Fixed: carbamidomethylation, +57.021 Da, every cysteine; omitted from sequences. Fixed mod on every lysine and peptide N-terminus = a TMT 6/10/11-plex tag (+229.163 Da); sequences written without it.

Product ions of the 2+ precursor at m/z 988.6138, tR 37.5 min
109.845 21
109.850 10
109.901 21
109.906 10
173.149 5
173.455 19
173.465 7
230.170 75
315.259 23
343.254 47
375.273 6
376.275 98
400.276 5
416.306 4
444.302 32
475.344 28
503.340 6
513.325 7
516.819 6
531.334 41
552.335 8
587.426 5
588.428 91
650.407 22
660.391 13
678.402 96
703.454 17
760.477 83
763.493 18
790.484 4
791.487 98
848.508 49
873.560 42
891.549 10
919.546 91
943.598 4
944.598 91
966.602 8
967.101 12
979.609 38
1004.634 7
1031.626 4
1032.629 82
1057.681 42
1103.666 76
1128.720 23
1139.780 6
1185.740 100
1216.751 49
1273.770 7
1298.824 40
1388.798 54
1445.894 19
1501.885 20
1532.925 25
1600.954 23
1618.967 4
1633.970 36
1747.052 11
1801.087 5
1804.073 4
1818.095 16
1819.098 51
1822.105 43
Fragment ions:
cleaved tag 230.170
a1 315.259
b1 343.254
y1 376.275
a2 416.306
b2 444.302
y2 475.344
a3 503.340
b3-H2O 513.325
b3 531.334
y3 588.428
a4 650.407
b4-H2O 660.391
b4 678.402
y4 703.454
y5 760.477
a5 763.493
b5 791.487
b6 848.508
y6 873.560
a7 891.549
b7 919.546
y7 944.598
parent-H2O 2+ 979.609
a8 1004.634
b8 1032.629
y8 1057.681
b9 1103.666
y9 1128.720
y10 1185.740
b10 1216.751
b11 1273.770
y11 1298.824
b12 1388.798
y12 1445.894
b13 1501.885
y13 1532.925
b14 1600.954
y14 1633.970
Candidates:
- LTSFIGAIAIGDLVK (prob. 0.99)
Mods: only the fixed ones; Elemental formula: C87[13C]8H160N18[15N]2O24; Calculated mass: 1975.2123 Da; Mass error: +0.4 ppm; Intensity explained: 85%; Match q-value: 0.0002; Source protein: T-complex protein 1 subunit beta (CCT2, P78371); Neutral mass: 1975.213 Da

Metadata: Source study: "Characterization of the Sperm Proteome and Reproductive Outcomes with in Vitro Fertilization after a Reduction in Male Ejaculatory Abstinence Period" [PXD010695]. The sample material stems from Homo sapiens. The sample: material: sperm from semen; clinical group: normal. The sample was digested using trypsin. Spectra were recorded on Orbitrap Fusion using HCD fragmentation.